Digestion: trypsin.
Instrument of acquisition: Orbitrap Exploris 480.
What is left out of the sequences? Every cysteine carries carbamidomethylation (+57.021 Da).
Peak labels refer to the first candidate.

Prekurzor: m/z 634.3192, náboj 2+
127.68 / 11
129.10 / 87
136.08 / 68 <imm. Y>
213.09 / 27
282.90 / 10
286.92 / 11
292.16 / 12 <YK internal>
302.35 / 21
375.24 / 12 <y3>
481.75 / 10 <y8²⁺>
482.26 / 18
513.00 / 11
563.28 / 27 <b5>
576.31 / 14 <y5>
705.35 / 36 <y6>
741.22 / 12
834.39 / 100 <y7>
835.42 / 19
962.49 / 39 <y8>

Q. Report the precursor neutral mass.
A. 1266.624 Da [(m/z − 1.00728) × 2].

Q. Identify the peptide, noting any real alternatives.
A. AAYKEENSISR 99%

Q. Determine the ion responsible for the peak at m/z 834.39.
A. The ion at m/z 834.39 is y7, corresponding to the last 7 residues (EENSISR), charge 1+.

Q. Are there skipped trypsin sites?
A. n = 1; after K4.